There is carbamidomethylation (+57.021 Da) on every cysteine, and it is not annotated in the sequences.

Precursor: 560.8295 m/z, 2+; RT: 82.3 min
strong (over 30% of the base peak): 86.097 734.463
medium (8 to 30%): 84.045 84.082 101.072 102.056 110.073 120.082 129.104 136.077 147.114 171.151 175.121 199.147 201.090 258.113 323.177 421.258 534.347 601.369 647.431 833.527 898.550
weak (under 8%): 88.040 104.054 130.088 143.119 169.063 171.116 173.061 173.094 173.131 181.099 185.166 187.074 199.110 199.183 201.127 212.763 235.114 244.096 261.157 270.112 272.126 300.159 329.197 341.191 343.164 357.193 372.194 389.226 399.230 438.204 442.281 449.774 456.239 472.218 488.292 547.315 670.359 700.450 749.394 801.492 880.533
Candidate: EGTVSLLVFR (very high, 99%)
Mods: none
Chemical formula: C51H85N13O15
Calculated mass: 1119.6288 Da
Mass error: +13.9 ppm
Intensity explained: 40%
Bond coverage: 7 of 9
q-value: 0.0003
Taxon: Homo sapiens
Measured neutral mass: 1119.644 Da
Fragment assignments:
175.121: y1
421.258: y3
534.347: y4
647.431: y5
734.463: y6
833.527: y7
187.074: b2
169.063: b2-H2O
270.112: b3-H2O
102.056: a1
84.045: Imm-E-H2O
86.097: Imm-L/I
120.082: Imm-F

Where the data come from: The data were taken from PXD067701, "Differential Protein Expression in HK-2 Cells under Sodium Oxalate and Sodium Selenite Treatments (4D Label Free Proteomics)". The material is from Homo sapiens. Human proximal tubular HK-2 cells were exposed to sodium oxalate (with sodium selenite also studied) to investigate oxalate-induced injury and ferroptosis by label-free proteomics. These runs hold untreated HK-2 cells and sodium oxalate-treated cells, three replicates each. Recorded for this sample: strain: HK-2; material: cells. For digestion, trypsin was used. Run on Q Exactive, fragmented with HCD.